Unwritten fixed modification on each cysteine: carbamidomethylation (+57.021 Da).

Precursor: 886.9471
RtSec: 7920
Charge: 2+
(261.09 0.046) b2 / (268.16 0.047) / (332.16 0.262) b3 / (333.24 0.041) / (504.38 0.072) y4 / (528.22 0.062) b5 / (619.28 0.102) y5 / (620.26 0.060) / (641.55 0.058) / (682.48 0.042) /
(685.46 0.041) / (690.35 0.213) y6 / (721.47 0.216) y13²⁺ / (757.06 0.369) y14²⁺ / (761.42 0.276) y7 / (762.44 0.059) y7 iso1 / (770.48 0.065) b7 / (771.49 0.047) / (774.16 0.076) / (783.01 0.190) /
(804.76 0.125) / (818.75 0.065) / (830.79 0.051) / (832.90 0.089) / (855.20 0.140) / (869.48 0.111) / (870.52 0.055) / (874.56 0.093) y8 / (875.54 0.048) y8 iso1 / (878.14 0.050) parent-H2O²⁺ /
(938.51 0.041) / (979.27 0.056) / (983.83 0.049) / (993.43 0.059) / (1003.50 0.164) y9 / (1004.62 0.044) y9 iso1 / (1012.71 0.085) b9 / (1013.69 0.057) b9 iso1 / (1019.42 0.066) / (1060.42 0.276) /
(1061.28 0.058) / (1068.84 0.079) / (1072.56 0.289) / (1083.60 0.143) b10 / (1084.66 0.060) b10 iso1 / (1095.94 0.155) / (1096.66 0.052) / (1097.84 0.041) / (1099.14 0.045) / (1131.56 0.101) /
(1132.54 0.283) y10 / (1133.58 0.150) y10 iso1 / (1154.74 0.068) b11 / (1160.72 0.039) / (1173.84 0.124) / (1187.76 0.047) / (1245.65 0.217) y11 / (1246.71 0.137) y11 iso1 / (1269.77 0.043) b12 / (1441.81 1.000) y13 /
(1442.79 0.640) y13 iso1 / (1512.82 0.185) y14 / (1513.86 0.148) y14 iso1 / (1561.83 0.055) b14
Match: M(ox)IAPVLEELAADYEGK(+8)
Confidence in the match: 99%
PTMs: oxidation on M1 and a heavy SILAC label on K16 | Calculated mass: 1771.8794 Da | Intensity explained: 66% | Bond coverage: 11 of 15 | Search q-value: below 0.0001 | Precursor neutral mass: 1771.880 Da | Residues whose order the peaks leave open: M1-I2, P4-V5, Y13-E14, G15-K16

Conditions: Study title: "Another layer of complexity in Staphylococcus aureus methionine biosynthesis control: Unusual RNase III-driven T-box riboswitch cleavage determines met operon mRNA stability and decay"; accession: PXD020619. In terms of species, the sample is from Staphylococcus aureus subsp. aureus str. Newman. Enzyme: trypsin. Note that fragmentation was by CID. MS2 resolution: low (0.5 m/z tolerance).